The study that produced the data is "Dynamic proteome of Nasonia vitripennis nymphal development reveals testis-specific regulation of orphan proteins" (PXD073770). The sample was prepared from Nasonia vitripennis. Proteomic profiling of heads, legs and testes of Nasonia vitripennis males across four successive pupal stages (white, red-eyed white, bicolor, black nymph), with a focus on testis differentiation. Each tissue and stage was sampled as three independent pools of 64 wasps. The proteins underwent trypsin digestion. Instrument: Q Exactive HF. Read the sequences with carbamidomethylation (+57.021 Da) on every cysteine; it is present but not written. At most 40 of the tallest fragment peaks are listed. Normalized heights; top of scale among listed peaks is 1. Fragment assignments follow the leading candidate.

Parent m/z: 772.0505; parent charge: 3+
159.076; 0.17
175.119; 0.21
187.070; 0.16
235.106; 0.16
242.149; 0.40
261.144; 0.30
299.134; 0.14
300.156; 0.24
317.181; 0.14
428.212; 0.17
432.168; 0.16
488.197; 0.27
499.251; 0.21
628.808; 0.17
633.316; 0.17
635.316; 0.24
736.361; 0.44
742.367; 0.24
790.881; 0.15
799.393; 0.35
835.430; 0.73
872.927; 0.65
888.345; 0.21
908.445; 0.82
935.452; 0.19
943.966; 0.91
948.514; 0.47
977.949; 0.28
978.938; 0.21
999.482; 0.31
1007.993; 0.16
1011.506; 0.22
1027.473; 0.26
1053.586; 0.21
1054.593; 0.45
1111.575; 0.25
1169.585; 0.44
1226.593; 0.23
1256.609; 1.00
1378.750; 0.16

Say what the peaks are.
175.12	y1 +R
633.32	y5
1011.51	y8 +SYK
1169.59	y10 +GT
1256.61	y11 +S
628.81	y11++
742.37	y13++ +NI
799.39	y14++ +N
872.93	y15++ +F
908.45	y16++ +A
943.97	y17++ +A
1007.99	y18++ +Q
187.07	b2 +AD
300.16	b3 +L
428.21	b4 +Q
499.25	b5 +A
790.88	y14-NH3++
935.45	y17-NH3++
999.48	y18-NH3++
159.08	a2
242.15	int(LQ)

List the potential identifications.
ADLQAAFNNISGTSYKEETVR, 0.99
Further peaks fit a co-eluting peptide: TGSADYIVTGAWSSK, 2+, precursor 771.88. Ions: y6 635.32, y7 736.36, y8 835.43, y9 948.51, y10 1111.58